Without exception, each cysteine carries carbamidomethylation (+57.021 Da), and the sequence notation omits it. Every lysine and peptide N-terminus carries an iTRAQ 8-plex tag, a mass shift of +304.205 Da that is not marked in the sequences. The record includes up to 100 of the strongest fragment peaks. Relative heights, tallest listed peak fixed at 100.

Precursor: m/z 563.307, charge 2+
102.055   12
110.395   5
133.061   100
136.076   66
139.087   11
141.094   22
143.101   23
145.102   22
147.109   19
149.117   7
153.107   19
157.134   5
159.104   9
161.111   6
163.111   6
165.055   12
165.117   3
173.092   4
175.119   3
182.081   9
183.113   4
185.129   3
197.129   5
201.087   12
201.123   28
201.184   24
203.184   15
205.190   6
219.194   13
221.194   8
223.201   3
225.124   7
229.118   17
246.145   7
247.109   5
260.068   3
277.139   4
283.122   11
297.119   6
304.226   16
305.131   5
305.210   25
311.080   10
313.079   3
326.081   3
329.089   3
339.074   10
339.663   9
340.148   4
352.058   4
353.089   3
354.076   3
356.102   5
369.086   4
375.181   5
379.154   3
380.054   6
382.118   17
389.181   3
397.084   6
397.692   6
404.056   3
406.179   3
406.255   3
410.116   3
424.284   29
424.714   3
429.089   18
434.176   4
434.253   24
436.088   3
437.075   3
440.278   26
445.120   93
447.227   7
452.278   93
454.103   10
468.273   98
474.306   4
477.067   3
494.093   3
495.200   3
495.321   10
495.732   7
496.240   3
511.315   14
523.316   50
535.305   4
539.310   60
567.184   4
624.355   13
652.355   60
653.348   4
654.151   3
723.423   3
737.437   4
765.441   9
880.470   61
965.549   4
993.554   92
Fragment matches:
133.061,y1 +N
246.145,y2 +I
452.278,b1 +F
523.316,b2 +A
652.355,b3 +E
765.441,b4 +L
880.470,b5 +D
993.554,b6 +I
229.118,y2-NH3
424.284,a1
495.321,a2
624.355,a3
737.437,a4
965.549,a6
102.055,immonium E
305.210,tag ion
653.348,b3 M+1
Potential peptides: {"FAELDIN": "99%"}
Molecular formula: C44[13C]7H80N11[15N]O16; Calculated mass: 1124.6020 Da; Explained intensity: 38%; Bond coverage: 6 of 6; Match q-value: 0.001; Precursor neutral mass: 1124.599 Da; Order not shown by the fragments: none

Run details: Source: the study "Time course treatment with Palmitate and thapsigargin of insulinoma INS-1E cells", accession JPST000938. Organism of origin: Rattus rattus. Sample conditions: material: INS-1E insulinoma cells; strain: INS-1E. Enzyme used for proteolysis: trypsin. The peptide ions were fragmented by HCD; the mass spectrometer was LTQ Orbitrap Velos.